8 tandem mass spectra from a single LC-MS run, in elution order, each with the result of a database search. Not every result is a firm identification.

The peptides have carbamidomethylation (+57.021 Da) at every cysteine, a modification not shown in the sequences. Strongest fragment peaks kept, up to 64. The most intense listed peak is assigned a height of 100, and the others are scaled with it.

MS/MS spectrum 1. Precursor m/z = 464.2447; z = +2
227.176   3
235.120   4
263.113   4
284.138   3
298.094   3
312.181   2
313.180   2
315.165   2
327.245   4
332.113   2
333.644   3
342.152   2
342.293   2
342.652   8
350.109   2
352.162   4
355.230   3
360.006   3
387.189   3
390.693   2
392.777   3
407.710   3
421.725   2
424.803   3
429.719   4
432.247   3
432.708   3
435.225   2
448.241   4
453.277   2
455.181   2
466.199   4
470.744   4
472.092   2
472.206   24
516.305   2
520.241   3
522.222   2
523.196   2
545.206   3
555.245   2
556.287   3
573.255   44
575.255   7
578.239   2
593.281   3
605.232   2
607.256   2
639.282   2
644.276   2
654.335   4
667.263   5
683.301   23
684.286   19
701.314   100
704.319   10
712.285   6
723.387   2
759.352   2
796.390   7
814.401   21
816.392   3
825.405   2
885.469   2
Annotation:
- 227.18: b2
- 298.09: internal CH
- 312.18: y2
- 327.25: a3
- 342.15: y5-H2O²⁺
- 342.65: y5-NH3²⁺
- 355.23: b3
- 407.71: y6²⁺
- 455.18: y3-NH3
- 472.21: y3
- 555.25: y4-H2O
- 573.26: y4
- 683.30: y5-H2O
- 684.29: y5-NH3
- 701.31: y5
- 796.39: y6-H2O
- 814.40: y6
Proposed peptide: LIQTCHR [0.99]
Formula: C38H66N14O11S; Calculated monoisotopic mass: 926.4756 Da; Precursor mass error: -0.8 ppm; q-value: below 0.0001

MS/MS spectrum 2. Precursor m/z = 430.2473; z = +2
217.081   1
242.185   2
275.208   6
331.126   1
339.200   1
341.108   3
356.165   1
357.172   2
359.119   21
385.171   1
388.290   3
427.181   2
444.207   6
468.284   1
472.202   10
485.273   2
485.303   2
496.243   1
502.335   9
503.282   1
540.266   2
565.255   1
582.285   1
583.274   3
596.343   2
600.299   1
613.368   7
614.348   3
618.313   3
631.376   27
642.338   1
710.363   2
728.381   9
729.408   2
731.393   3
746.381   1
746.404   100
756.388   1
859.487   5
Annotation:
- 242.19: internal LK
- 275.21: y2
- 341.11: internal DEN-H2O
- 359.12: internal DEN
- 388.29: y3
- 444.21: a4
- 472.20: b4
- 485.27: internal ENLK
- 485.30: y4-NH3
- 502.34: y4
- 613.37: y5-H2O
- 614.35: y5-NH3
- 631.38: y5
- 746.40: y6
- 859.49: p
Proposed peptide: IDENLKK [0.99]
Formula: C37H66N10O13; Calculated monoisotopic mass: 858.4811 Da; Precursor mass error: -1.2 ppm; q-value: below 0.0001

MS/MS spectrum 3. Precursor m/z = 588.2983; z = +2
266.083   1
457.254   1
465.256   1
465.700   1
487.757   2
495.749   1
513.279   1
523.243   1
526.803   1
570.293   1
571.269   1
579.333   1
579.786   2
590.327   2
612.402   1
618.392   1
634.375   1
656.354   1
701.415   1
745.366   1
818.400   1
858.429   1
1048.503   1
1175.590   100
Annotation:
- 513.28: b5
- 523.24: y10-NH3²⁺
- 579.79: p-NH3²⁺
- 1175.59: p
Proposed peptide: LRADGSSGWAR [0.60]

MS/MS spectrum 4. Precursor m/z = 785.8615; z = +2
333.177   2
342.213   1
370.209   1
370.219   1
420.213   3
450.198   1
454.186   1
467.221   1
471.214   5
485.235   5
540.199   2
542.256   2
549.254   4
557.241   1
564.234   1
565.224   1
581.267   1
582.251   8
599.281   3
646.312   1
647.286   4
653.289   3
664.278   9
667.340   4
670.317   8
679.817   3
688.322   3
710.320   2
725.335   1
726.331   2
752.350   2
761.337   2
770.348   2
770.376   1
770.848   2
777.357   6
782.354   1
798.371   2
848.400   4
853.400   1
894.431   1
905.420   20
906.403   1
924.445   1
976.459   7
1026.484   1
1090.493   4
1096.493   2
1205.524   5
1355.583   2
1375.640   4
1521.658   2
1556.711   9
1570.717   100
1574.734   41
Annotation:
- 647.29: b6
- 667.34: y5
- 777.36: p-NH3²⁺
- 782.35: y6
- 853.40: y7
- 924.45: y8
- 1096.49: y10
- 1355.58: y12
- 1570.72: p
Proposed peptide: KSQMGDAADYSEIR [0.90]
Formula: C64H103N19O25S; Calculated monoisotopic mass: 1569.7093 Da; Precursor mass error: -0.6 ppm; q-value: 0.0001

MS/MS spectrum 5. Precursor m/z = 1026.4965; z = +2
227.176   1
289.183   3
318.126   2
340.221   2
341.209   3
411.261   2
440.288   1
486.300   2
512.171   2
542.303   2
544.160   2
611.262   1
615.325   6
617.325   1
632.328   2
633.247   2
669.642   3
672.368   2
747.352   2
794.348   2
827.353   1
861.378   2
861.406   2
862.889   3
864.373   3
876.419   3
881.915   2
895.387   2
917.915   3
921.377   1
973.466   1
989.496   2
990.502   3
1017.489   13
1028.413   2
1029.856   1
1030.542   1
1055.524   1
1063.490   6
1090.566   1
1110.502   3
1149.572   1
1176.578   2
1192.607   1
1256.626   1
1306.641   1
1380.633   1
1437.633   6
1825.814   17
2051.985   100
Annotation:
- 227.18: b2
- 289.18: y3
- 411.26: b4-H2O
- 486.30: b5
- 615.33: b6
- 632.33: y6
- 672.37: b7
- 747.35: y7
- 861.41: y8
- 862.89: y17²⁺
- 876.42: b9
- 989.50: b10
- 1017.49: p-H2O²⁺
- 1063.49: y10
- 1090.57: b11
- 1176.58: y11
- 1380.63: y13
- 1437.63: y14
- 1825.81: y18
- 2051.99: p
Proposed peptide: IITTGEGGM(+15.99)ITTNDDDLAAK [0.99]
Formula: C84H142N22O35S; Calculated monoisotopic mass: 2050.9729 Da; Precursor mass error: +2.7 ppm; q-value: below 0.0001

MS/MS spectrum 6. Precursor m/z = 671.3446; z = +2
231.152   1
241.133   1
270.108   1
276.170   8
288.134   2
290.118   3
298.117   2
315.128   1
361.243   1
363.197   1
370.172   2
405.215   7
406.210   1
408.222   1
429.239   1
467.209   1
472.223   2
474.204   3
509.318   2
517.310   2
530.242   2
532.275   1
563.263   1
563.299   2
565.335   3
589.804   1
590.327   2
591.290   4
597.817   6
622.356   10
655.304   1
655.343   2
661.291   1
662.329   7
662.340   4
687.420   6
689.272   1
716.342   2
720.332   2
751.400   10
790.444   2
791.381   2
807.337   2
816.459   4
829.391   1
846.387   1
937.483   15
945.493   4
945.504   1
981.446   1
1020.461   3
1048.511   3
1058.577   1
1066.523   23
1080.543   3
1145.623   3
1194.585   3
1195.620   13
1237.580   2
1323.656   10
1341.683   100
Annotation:
- 276.17: b2
- 361.24: y3
- 405.22: b3
- 563.30: a4
- 565.34: y5
- 591.29: b4
- 597.82: y10²⁺
- 622.36: y6
- 662.34: p-H2O²⁺
- 720.33: b5
- 751.40: y7
- 937.48: y8
- 981.45: b8
- 1048.51: y9-H2O
- 1066.52: y9
- 1341.68: p
Proposed peptide: FKEWEGGFTIK [0.99]
Formula: C65H92N14O17; Calculated monoisotopic mass: 1340.6765 Da; Precursor mass error: -1.4 ppm; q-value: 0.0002

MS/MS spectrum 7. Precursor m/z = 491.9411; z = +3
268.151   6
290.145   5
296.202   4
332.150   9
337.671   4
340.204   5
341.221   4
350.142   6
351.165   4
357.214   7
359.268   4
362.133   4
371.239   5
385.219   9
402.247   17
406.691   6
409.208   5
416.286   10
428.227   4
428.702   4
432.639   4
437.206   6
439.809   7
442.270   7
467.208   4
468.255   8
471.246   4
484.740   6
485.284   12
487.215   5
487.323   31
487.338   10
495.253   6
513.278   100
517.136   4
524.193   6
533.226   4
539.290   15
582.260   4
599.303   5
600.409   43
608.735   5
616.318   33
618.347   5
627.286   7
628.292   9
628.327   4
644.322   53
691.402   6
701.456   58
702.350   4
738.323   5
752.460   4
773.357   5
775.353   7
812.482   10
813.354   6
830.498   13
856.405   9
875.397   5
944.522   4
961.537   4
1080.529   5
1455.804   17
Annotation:
- 341.22: internal LAGV
- 359.27: y3
- 385.22: b3
- 416.29: y4
- 428.70: b7-H2O²⁺
- 485.28: a4
- 487.32: y5
- 513.28: b4
- 599.30: b11-NH3²⁺
- 600.41: y6
- 627.29: b5-NH3
- 644.32: b5
- 701.46: y7
- 773.36: b6
- 812.48: y8-H2O
- 830.50: y8
- 856.41: b7-H2O
- 961.54: y9
Proposed peptide: RDLQMETLAGVLK [0.99]
Formula: C63H112N18O20S; Calculated monoisotopic mass: 1472.8021 Da; Precursor mass error: -0.4 ppm; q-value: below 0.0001

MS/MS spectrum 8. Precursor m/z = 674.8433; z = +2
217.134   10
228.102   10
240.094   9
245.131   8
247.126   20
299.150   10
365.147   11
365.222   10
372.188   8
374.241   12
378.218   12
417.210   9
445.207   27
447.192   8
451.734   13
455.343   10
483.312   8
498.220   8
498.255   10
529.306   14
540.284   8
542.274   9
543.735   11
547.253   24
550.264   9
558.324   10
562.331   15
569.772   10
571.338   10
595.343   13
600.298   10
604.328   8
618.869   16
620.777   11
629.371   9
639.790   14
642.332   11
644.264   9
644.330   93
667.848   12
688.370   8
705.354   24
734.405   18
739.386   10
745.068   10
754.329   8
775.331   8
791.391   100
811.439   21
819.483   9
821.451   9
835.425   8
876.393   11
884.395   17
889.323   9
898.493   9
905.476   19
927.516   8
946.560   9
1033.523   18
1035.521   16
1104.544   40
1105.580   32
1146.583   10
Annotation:
- 217.13: a2
- 245.13: b2
- 445.21: b4
- 498.22: internal PDVAD
- 540.28: b5-H2O
- 644.33: y6
- 705.35: b6
- 791.39: y7
- 1033.52: y9
- 1104.54: y10
Proposed peptide: LMAELFPDVADK [0.90]
Formula: C61H97N13O19S; Calculated monoisotopic mass: 1347.6744 Da; Precursor mass error: -1.8 ppm; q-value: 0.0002

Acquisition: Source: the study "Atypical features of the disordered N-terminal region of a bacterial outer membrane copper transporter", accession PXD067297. The origin of the sample is Caulobacter vibrioides NA1000. Caulobacter vibrioides strains with mutated or truncated PcoB (outer membrane copper transporter) and PcoA were compared by proteomics of periplasmic/outer membrane fractions. The study asks how the PcoB N-terminal domain affects PcoA and PcoB abundance and stability. Sample details: strain: NA1000; medium: PYE. The protease here was trypsin. Measured on timsTOF Pro.